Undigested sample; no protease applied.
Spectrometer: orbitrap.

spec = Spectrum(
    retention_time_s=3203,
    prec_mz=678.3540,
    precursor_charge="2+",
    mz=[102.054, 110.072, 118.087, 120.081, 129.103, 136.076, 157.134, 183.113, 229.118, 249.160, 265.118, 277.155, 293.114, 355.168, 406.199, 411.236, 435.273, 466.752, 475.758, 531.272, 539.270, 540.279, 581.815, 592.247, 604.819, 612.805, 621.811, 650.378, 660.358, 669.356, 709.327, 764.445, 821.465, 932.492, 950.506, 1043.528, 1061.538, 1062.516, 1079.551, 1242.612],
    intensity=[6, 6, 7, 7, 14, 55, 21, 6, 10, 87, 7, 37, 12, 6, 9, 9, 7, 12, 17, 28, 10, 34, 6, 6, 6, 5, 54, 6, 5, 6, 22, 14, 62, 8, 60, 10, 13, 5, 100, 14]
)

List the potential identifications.
- LYEEGSNKRLF (very high)

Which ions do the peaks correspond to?
435.273 y3; 764.445 y6; 821.465 y7; 411.236 y7^2; 950.506 y8; 475.758 y8^2; 1079.551 y9; 540.279 y9^2; 1242.612 y10; 621.811 y10^2; 277.155 b2; 406.199 b3; 539.270 b9^2; 932.492 y8-18; 466.752 y8-18^2; 1061.538 y9-18; 1062.516 y9-17; 531.272 y9-18^2; 612.805 y10-18^2; 249.160 a2; 265.118 internal YE-28; 293.114 internal YE; 102.054 imm(E); 120.081 imm(F); 136.076 imm(Y)

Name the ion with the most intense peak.
m/z: 1079.551 | Ion: y9 | Description: the last 9 residues (EEGSNKRLF), charge 1+